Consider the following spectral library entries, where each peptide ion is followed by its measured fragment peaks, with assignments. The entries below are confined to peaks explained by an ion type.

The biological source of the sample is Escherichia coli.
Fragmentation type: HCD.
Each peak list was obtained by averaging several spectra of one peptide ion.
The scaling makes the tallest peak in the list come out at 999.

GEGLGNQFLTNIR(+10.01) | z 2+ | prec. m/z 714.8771
101.071 430 imm(Q)
102.055 415 imm(E)
120.081 999 imm(F)
159.076 442 a2
185.127 974 y1
187.071 895 b2
216.097 246 a3
226.082 253 b3-H2O
244.092 818 b3
298.211 252 y2
300.130 137 int(GNQ)
395.227 98 y3-NH3
412.253 225 y3
513.301 730 y4
626.385 710 y5
773.453 787 y6
884.485 223 y7-NH3
901.510 299 y7
1015.552 196 y8
1055.551 130 y9-NH3
1072.575 683 y9
P(correct): 0.99

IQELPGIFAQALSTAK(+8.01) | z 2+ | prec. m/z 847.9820
101.071 216 imm(Q)
102.055 100 imm(E)
120.081 452 imm(F)
137.116 364 y1-H2O
155.127 95 y1
214.154 64 a2
225.123 288 b2-NH3
226.164 61 y2
242.149 999 b2
271.139 84 int(AQA)
313.186 50 int(QAL)
327.211 52 y3
343.197 41 a3
347.170 103 int(FAQ)
353.181 104 b3-H2O
354.164 139 b3-NH3
371.191 729 b3
414.243 131 y4
415.232 132 int(PGIF)
418.207 94 int(FAQA)
486.270 158 int(PGIFA)
527.326 84 y5
598.363 126 y6
614.328 115 int(PGIFAQ)
709.396 42 y7-NH3
726.422 58 y7
797.460 89 y8
944.527 101 y9
1211.685 185 y12
P(correct): 0.99